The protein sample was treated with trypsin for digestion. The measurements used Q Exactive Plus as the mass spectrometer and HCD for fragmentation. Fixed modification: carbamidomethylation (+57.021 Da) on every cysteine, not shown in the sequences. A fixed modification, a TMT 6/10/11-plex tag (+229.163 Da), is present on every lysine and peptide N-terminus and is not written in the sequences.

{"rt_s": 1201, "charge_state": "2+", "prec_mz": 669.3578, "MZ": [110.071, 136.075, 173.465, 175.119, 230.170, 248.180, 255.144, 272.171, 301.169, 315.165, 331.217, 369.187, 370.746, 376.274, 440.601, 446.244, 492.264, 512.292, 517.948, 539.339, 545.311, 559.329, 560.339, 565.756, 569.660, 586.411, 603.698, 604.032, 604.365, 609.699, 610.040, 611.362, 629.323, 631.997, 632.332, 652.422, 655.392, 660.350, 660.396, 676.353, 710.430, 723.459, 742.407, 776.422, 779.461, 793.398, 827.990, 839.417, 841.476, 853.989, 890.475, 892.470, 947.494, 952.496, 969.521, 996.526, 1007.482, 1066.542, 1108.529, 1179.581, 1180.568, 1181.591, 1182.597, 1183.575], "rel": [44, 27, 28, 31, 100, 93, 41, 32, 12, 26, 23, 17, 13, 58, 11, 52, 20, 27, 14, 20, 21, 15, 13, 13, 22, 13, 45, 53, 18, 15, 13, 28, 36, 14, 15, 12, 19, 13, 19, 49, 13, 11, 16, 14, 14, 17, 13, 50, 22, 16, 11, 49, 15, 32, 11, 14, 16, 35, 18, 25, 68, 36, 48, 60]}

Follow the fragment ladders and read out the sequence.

The precursor at m/z 669.3578 with charge 2+ has a neutral mass of 1336.701 Da.

For the y series, read from the C-terminus and start from water plus a proton (19.018):
y1 175.119: +156.101 = R
y2 272.171: +97.052 = P
y? 793.398: +521.227 = a stretch of undetermined residues
y? 892.470: +99.072 = V
Delta mass, final y ion to intact peptide (MH+): 445.24 = maybe D + T, or E + S, after taking off the terminal +229.16; order not shown

b ions: N-terminus first, starting mass one proton (1.007):
b1 331.217: +330.210 = T with the terminal +229.16
b2 446.244: +115.027 = D
b3 545.311: +99.067 = V
b4 676.353: +131.042 = M
b5 839.417: +163.064 = Y
b6 952.496: +113.079 = L/I
b7 1066.542: +114.046 = N
MH+ - H2O - last b ion: 253.16 = maybe P + R; order not shown

We match the spectrum to TDVMYLNPR, calculated mass 1336.701 Da. These steps cannot tell L from I.

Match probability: 99%
Identified fragments: 175.119 y1+; 272.171 y2+; 793.398 y6+; 892.470 y7+; 331.217 b1+; 446.244 b2+; 545.311 b3+; 676.353 b4+; 839.417 b5+; 952.496 b6+; 1066.542 b7+; 255.144 y2-NH3+; 369.187 y3-NH3+; 660.350 precursor-H2O++; 136.075 immonium Y; 230.170 whole tag